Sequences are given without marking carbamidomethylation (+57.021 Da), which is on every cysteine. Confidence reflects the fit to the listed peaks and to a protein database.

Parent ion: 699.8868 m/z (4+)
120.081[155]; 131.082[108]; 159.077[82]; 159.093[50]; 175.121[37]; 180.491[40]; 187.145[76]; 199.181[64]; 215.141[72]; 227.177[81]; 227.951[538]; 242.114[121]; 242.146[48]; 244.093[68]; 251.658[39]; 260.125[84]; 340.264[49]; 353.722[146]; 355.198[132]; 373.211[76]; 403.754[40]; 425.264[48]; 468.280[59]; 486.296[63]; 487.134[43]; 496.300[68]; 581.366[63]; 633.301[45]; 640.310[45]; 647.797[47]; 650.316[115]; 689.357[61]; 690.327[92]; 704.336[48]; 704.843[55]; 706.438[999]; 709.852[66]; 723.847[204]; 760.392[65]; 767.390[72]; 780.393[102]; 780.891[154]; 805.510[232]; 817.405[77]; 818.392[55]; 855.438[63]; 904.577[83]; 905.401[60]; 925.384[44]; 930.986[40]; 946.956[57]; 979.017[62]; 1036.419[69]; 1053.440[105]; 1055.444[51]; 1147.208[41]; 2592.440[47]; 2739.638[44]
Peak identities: 131.082 is a2; 159.077 is b2; 175.121 is y1; 187.145 is int TL-CO; 199.181 is int LL-CO; 215.141 is int TL; 227.177 is int LL; 242.114 is b3-H2O; 244.093 is int DQ; 260.125 is b3; 353.722 is y6++; 355.198 is b4-H2O; 373.211 is b4; 425.264 is y3; 468.280 is b5-H2O; 486.296 is b5; 496.300 is y4; 581.366 is b6-H2O; 706.438 is y6; 760.392 is b14-NH3++; 805.510 is y7; 904.577 is y8; 979.017 is y17++
First choice: SATLLLIQPHCTSNLDQVVPLALHR
How sure: highly likely, 90%
Also possible: none close
Modifications: only the fixed ones
Monoisotopic mass: 2795.5116 Da
Precursor error: +2.3 ppm
Backbone bonds with an ion: 11 of 24
Neutral mass: 2795.518 Da
Residues the ladder does not order: S1-A2, L6-Q8, P9-Q17, P20-L21, L23-H24

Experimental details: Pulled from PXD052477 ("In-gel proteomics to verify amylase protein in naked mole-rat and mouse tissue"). The study's record names Mus musculus and Heterocephalus glaber. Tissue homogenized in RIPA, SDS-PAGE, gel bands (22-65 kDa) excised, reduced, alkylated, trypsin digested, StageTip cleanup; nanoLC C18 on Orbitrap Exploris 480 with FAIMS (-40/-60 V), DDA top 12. Digest: trypsin. The spectra come from Orbitrap Exploris 480, and fragmentation was by HCD.